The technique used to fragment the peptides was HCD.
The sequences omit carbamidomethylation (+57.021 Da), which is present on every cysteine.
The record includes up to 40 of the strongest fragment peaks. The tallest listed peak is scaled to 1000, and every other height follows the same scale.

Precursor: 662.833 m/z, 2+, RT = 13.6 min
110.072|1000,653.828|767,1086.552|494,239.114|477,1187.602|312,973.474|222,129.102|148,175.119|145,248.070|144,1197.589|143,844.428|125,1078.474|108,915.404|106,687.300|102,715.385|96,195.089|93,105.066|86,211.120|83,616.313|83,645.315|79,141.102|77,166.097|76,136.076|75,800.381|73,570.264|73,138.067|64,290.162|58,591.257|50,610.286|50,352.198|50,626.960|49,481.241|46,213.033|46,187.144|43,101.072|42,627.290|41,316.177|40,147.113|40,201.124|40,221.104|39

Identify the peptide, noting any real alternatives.
HTLEEVNNNVR [very strong]

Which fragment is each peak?
110.072,H immonium
653.828,p-H2O++
1086.552,y9
239.114,b2
1187.602,y10
973.474,y8
175.119,y1
844.428,y7
715.385,y6
211.120,a2
616.313,y5
610.286,b5
352.198,b3
481.241,b4
221.104,b2-H2O

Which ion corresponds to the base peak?
m/z: 110.072 | Ion: H immonium | Description: the immonium ion of histidine

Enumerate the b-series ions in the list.
b2, b3, b4 and b5.

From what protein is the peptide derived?
ADP-ribosylation factor-binding protein GGA3 (GGA3, Q9NZ52), residues 216 to 226.